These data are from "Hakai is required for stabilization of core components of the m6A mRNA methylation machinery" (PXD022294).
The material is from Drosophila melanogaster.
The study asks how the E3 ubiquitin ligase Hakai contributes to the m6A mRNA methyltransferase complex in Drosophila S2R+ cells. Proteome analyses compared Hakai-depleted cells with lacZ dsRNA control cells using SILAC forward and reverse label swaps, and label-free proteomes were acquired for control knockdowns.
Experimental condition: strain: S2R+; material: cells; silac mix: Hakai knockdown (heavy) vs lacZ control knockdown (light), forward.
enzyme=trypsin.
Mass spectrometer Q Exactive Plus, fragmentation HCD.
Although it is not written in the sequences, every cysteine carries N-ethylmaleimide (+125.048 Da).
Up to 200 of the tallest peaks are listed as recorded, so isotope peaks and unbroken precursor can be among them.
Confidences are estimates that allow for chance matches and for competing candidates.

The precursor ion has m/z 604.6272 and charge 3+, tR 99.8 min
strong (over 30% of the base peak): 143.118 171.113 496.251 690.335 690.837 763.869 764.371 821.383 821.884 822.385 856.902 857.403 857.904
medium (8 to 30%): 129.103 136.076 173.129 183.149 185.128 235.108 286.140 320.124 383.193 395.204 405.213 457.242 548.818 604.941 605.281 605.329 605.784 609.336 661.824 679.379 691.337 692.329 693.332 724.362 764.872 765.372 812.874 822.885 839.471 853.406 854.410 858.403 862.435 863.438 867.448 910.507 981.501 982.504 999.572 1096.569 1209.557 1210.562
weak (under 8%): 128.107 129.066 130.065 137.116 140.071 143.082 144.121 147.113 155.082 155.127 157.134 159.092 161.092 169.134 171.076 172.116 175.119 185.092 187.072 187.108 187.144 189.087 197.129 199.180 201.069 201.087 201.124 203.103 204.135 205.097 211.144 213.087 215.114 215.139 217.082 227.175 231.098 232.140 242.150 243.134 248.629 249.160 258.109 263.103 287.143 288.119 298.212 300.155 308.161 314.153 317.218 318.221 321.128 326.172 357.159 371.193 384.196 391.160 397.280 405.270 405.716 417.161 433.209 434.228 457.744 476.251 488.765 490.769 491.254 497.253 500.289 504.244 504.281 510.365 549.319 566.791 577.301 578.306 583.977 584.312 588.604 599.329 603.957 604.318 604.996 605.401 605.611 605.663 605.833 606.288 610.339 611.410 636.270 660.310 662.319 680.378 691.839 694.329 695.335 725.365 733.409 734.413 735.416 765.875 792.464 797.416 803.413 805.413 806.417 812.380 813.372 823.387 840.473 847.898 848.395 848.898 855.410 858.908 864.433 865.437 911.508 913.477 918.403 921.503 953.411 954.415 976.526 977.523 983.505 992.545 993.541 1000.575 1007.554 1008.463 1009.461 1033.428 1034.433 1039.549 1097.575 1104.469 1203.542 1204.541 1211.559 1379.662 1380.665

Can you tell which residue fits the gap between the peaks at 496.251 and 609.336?
The gap equals 113.085 and corresponds to leucine or isoleucine (L/I), which has a residue mass of 113.084.

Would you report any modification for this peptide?
None to report.

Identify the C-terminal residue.
Arginine (R)

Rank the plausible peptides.
#1 VADFGLCKEDITYGR	secure, 99%

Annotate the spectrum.
821.383 y13++, 821.884 y13++ isotope, 856.902 y14++, 857.403 y14++ isotope, 763.869 y12++, 143.118 a2, 690.335 y11++, 171.113 b2, 764.371 y12++ isotope, 690.837 y11++ isotope, 822.385 y13++ 2nd isotope, 857.904 y14++ 2nd isotope, 496.251 y4, 286.140 b3, 853.406 y7, 764.872 y12++ 2nd isotope, 724.362 y6, 1209.557 y9, 609.336 y5, 691.337 y11++ 2nd isotope, 981.501 y8, 395.204 y3, 320.124 internal-DFG, 235.108 internal-DF-CO, 661.824 y10++, 1210.562 y9 isotope, 822.885 y13++ 3rd isotope, 858.403 y14++ 3rd isotope, 405.213 a4, 854.410 y7 isotope, 136.076 imm(Y), 812.874 y13-NH3++, 982.504 y8 isotope, 765.372 y12++ 3rd isotope, 232.140 y2, 357.159 internal-CK, 175.119 y1, 725.365 y6 isotope, 497.253 y4 isotope, 187.144 internal-IT-CO, 491.254 y8++, 1203.542 b10, 848.395 y14-NH3++, 813.372 y13-NH3++ isotope, 691.839 y11++ 3rd isotope, 812.380 y13-H2O++, 433.209 b4, 215.139 internal-IT, 847.898 y14-H2O++, 263.103 internal-DF, 1204.541 b10 isotope, 287.143 b3 isotope, 197.129 internal-IT-H2O, 391.160 internal-ADFG, 187.072 internal-AD, 172.116 b2 isotope, 1211.559 y9 2nd isotope, 610.339 y5 isotope, 983.505 y8 2nd isotope, 144.121 a2 isotope, 1380.665 y11 isotope, 1379.662 y11, 848.898 y14-NH3++ isotope, 248.629 y4++, 855.410 y7 2nd isotope, 205.097 internal-FG, 321.128 internal-DFG isotope, 215.114 y2-NH3

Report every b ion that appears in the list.
b2, b3, b4 and b10.

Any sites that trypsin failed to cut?
Uncut after K8; total 1.